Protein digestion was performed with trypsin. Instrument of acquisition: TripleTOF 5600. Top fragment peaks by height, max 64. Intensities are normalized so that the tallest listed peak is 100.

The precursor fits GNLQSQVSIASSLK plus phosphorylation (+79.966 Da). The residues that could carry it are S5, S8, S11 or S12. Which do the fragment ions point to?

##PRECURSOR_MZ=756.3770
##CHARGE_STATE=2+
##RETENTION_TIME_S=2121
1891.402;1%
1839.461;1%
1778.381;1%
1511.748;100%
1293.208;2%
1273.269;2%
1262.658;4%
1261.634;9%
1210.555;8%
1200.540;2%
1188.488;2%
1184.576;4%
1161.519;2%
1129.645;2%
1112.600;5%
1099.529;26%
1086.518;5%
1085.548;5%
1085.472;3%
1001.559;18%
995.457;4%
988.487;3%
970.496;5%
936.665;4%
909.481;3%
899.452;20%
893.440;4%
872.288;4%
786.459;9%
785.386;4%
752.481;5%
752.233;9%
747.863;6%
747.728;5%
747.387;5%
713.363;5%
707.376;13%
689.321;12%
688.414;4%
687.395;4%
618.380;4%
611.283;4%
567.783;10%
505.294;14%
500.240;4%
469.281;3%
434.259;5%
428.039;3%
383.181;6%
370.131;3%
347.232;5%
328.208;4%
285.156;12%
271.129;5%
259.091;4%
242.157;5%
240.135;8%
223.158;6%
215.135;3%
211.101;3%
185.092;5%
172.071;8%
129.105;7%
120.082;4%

Localized to S8: GNLQSQVS[+79.9663]IASSLK. S8 accounts for b5 at 500.240 and y7 at 785.386, which S5 cannot do. The signal assigned to y4 at 434.259, y5 at 505.294 and y6 at 618.380 is compatible with S8 and not with S11. Checked against y3 at 347.232, y4 at 434.259 and y5 at 505.294: S8 fits, no fit for S12.

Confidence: confident, 99%
Fragment annotation:
* 172.071 = b2
* 285.156 = b3
* 347.232 = y3
* 434.259 = y4
* 500.240 = b5
* 505.294 = y5
* 611.283 = b6-NH3
* 618.380 = y6
* 687.395 = y7-H3PO4
* 707.376 = precursor-H3PO4^2
* 747.863 = precursor-NH3^2
* 785.386 = y7
* 786.459 = y8-H3PO4
* 909.481 = b9-H3PO4
* 1001.559 = y10-H3PO4
* 1099.529 = y10
* 1210.555 = y11-NH3
* 1511.748 = precursor